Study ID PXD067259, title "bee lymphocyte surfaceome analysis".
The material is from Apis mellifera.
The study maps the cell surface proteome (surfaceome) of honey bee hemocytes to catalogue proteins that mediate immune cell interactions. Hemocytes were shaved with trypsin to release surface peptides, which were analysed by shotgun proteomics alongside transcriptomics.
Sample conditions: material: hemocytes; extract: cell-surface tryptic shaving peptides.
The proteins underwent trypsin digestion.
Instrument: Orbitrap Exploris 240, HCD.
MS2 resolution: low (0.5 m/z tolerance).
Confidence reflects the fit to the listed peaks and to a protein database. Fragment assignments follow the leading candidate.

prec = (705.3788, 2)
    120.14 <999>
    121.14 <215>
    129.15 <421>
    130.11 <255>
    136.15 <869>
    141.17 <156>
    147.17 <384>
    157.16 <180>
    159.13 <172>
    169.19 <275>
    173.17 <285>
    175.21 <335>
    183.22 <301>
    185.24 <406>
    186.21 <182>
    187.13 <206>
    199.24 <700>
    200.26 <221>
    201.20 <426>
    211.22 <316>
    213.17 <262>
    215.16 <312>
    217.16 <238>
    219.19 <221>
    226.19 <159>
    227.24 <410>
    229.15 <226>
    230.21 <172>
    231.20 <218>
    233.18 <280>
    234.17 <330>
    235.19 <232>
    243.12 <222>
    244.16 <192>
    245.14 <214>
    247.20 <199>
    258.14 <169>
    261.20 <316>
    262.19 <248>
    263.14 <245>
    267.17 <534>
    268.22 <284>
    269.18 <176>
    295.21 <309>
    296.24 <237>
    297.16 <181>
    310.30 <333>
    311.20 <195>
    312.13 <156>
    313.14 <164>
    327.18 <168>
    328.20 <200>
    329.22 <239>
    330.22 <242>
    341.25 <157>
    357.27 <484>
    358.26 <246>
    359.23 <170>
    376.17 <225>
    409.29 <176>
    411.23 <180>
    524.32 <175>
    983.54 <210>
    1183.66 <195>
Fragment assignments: 147.17 -> y1, 310.30 -> y2, 411.23 -> y3, 524.32 -> y4, 983.54 -> y8, 1183.66 -> y10, 227.24 -> b2, 328.20 -> b3, 129.15 -> y1-H2O, 409.29 -> b4-H2O, 199.24 -> a2, 136.15 -> immonium Y
Top hit: ILTVTENDLTYK - secure, 99%
Modifications: none
Theoretical neutral mass: 1408.7450 Da
Bond coverage: 7 of 11
Species: Apis mellifera
Precursor neutral mass: 1408.743 Da